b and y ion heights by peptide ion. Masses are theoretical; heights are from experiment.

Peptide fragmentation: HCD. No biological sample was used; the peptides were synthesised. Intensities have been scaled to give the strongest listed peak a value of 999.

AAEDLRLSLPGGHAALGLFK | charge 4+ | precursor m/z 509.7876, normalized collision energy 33
	m/z 632.023 (I=999) y18^3+
	m/z 534.303 (I=888) y11^2+
	m/z 655.702 (I=645) y19^3+
	m/z 550.667 (I=512) y16^3+
	m/z 147.113 (I=402) y1
	m/z 719.445 (I=372) y7
	m/z 143.081 (I=346) b2
	m/z 294.181 (I=289) y2
	m/z 648.408 (I=268) y6
	m/z 659.349 (I=207) b13^2+
	m/z 428.756 (I=206) y8^2+
	m/z 589.009 (I=193) y17^3+
	m/z 464.287 (I=121) y4
	m/z 970.547 (I=112) y10
	m/z 1067.600 (I=99) y11
	m/z 577.371 (I=97) y5
	m/z 457.266 (I=96) y9^2+
	m/z 694.868 (I=92) b14^2+
	m/z 485.777 (I=79) y10^2+
	m/z 856.452 (I=61) b8
	m/z 356.538 (I=47) y11^3+

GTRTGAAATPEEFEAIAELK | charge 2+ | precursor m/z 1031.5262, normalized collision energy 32
	m/z 260.197 (I=999) y2
	m/z 745.350 (I=888) b15^2+
	m/z 787.406 (I=885) b9
	m/z 460.277 (I=799) y4
	m/z 709.831 (I=524) b14^2+
	m/z 1489.692 (I=493) b15
	m/z 147.113 (I=470) y1
	m/z 1142.544 (I=466) b12
	m/z 1418.655 (I=392) b14
	m/z 389.239 (I=367) y3
	m/z 1802.856 (I=361) b18
	m/z 644.398 (I=312) y6
	m/z 686.358 (I=308) b8
	m/z 1602.776 (I=301) b16
	m/z 1013.501 (I=287) b11
	m/z 1673.813 (I=261) b17
	m/z 1275.647 (I=243) y11
	m/z 801.892 (I=231) b16^2+
	m/z 573.361 (I=209) y5
	m/z 571.775 (I=200) b12^2+
	m/z 615.321 (I=192) b7
	m/z 645.310 (I=177) b13^2+
	m/z 837.410 (I=175) b17^2+
	m/z 315.178 (I=162) b3
	m/z 1289.612 (I=145) b13
	m/z 1646.827 (I=123) y16
	m/z 920.509 (I=101) y8
	m/z 544.284 (I=91) b6
	m/z 901.931 (I=80) b18^2+
	m/z 1376.694 (I=62) y12
	m/z 1447.731 (I=61) y13
	m/z 1049.551 (I=59) y9
	m/z 473.247 (I=58) b5
	m/z 958.473 (I=55) b19^2+
	m/z 773.440 (I=50) y7
	m/z 507.254 (I=49) b11^2+

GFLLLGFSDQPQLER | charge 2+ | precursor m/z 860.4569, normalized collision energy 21
	m/z 1176.564 (I=999) y10
	m/z 642.357 (I=459) y5
	m/z 431.265 (I=440) b4
	m/z 318.181 (I=413) b3
	m/z 972.474 (I=390) y8
	m/z 544.349 (I=390) b5
	m/z 1289.648 (I=365) y11
	m/z 1119.543 (I=258) y9
	m/z 748.439 (I=169) b7
	m/z 885.442 (I=154) y7
	m/z 1078.557 (I=140) b10
	m/z 701.870 (I=130) y12^2+
	m/z 601.371 (I=130) b6
	m/z 770.416 (I=116) y6
	m/z 645.328 (I=105) y11^2+
	m/z 304.162 (I=95) y2
	m/z 758.412 (I=82) y13^2+
	m/z 835.471 (I=73) b8
	m/z 175.119 (I=66) y1
	m/z 417.246 (I=65) y3
	m/z 1402.733 (I=51) y12
	m/z 950.498 (I=50) b9
	m/z 1545.795 (I=35) b14
	m/z 205.097 (I=29) b2
	m/z 1303.668 (I=26) b12
	m/z 1416.752 (I=24) b13

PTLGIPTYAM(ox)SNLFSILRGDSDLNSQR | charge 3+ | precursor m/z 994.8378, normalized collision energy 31
	m/z 1251.108 (I=999) y22^2+
	m/z 369.213 (I=706) b4
	m/z 482.297 (I=277) b5
	m/z 617.337 (I=169) y5
	m/z 199.108 (I=150) b2
	m/z 819.396 (I=90) y7
	m/z 1070.526 (I=82) y19^2+
	m/z 312.192 (I=81) b3
	m/z 1336.161 (I=80) y24^2+
	m/z 175.119 (I=57) y1
	m/z 961.490 (I=48) y17^2+
	m/z 1202.582 (I=38) y21^2+
	m/z 1152.058 (I=35) y20^2+
	m/z 1392.703 (I=32) y25^2+
	m/z 991.444 (I=25) y9
	m/z 1035.008 (I=23) y18^2+
	m/z 804.410 (I=17) y14^2+
	m/z 730.876 (I=12) y13^2+
	m/z 1148.566 (I=12) b11
	m/z 860.952 (I=12) y15^2+
	m/z 579.350 (I=12) b6
	m/z 630.818 (I=8) y11^2+

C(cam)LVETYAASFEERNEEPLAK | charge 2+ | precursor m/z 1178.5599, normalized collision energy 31
	m/z 428.287 (I=999) y4
	m/z 274.122 (I=666) b2
	m/z 373.190 (I=463) b3
	m/z 1448.702 (I=380) y12
	m/z 218.150 (I=274) y2
	m/z 1042.003 (I=245) y18^2+
	m/z 956.516 (I=183) y8
	m/z 603.281 (I=171) b5
	m/z 1590.776 (I=100) y14
	m/z 992.468 (I=92) y17^2+
	m/z 927.947 (I=81) y16^2+
	m/z 877.423 (I=76) y15^2+
	m/z 837.381 (I=73) b7
	m/z 766.344 (I=72) b6
	m/z 1214.601 (I=72) y10
	m/z 502.233 (I=69) b4
	m/z 147.113 (I=39) y1

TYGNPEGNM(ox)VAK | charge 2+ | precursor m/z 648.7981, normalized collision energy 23
	m/z 861.413 (I=999) y8
	m/z 436.183 (I=517) b4
	m/z 1032.478 (I=497) y10
	m/z 265.118 (I=430) b2
	m/z 431.210 (I=293) y8^2+
	m/z 322.140 (I=133) b3
	m/z 635.318 (I=99) y6
	m/z 598.274 (I=80) y11^2+
	m/z 516.743 (I=72) y10^2+
	m/z 147.113 (I=70) y1
	m/z 975.456 (I=64) y9
	m/z 218.150 (I=61) y2
	m/z 764.361 (I=57) y7
	m/z 488.232 (I=57) y9^2+
	m/z 662.278 (I=42) b6
	m/z 317.218 (I=20) y3
	m/z 578.297 (I=19) y5
	m/z 1150.483 (I=18) b11
	m/z 1079.446 (I=17) b10
	m/z 464.254 (I=12) y4

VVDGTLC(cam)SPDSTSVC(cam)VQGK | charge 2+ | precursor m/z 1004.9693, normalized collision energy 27
	m/z 1177.552 (I=999) y11
	m/z 1264.584 (I=730) y12
	m/z 1424.615 (I=700) y13
	m/z 591.292 (I=361) y5
	m/z 1537.698 (I=267) y14
	m/z 204.134 (I=177) y2
	m/z 585.324 (I=166) b6
	m/z 965.472 (I=152) y9
	m/z 777.392 (I=151) y7
	m/z 332.193 (I=146) y3
	m/z 905.901 (I=133) y17^2+
	m/z 472.240 (I=132) b5
	m/z 431.261 (I=103) y4
	m/z 745.355 (I=103) b7
	m/z 690.360 (I=90) y6
	m/z 878.440 (I=85) y8
	m/z 832.387 (I=79) b8
	m/z 199.144 (I=59) b2
	m/z 1080.499 (I=57) y10
	m/z 712.811 (I=55) y13^2+
	m/z 848.387 (I=51) y16^2+
	m/z 769.353 (I=46) y14^2+
	m/z 371.193 (I=36) b4
	m/z 1695.768 (I=34) y16
	m/z 1638.746 (I=32) y15
	m/z 1044.467 (I=31) b10

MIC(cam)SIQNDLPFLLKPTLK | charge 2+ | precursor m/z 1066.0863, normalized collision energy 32
	m/z 458.297 (I=999) y4
	m/z 1056.682 (I=739) y9
	m/z 586.392 (I=463) y5
	m/z 245.132 (I=405) b2
	m/z 405.162 (I=386) b3
	m/z 1398.836 (I=257) y12
	m/z 492.194 (I=253) b4
	m/z 1169.766 (I=219) y10
	m/z 1526.894 (I=215) y13
	m/z 699.476 (I=165) y6
	m/z 1284.793 (I=127) y11
	m/z 260.197 (I=116) y2
	m/z 812.560 (I=105) y7
	m/z 962.407 (I=101) b8
	m/z 944.024 (I=81) y16^2+
	m/z 1727.010 (I=75) y15
	m/z 605.279 (I=66) b5
	m/z 147.113 (I=63) y1
	m/z 361.245 (I=59) y3
	m/z 1075.491 (I=57) b9
	m/z 1639.978 (I=55) y14
	m/z 733.337 (I=48) b6
	m/z 959.629 (I=45) y8
	m/z 864.009 (I=33) y15^2+
	m/z 1887.041 (I=27) y16
	m/z 1000.566 (I=26) y17^2+
	m/z 763.951 (I=25) y13^2+
	m/z 847.380 (I=24) b7
	m/z 1432.696 (I=17) b12

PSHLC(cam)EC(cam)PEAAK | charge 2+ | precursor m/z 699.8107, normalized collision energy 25
	m/z 607.768 (I=999) y10^2+
	m/z 651.284 (I=439) y11^2+
	m/z 964.386 (I=409) y8
	m/z 1077.470 (I=319) y9
	m/z 1252.509 (I=196) b11
	m/z 435.235 (I=161) b4
	m/z 322.151 (I=140) b3
	m/z 591.239 (I=129) b10^2+
	m/z 289.187 (I=127) y3
	m/z 724.308 (I=100) b6
	m/z 515.282 (I=96) y5
	m/z 218.150 (I=59) y2
	m/z 1110.434 (I=58) b9
	m/z 1181.471 (I=57) b10
	m/z 147.113 (I=55) y1
	m/z 675.313 (I=52) y6
	m/z 884.339 (I=47) b7
	m/z 804.356 (I=46) y7
	m/z 555.721 (I=39) b9^2+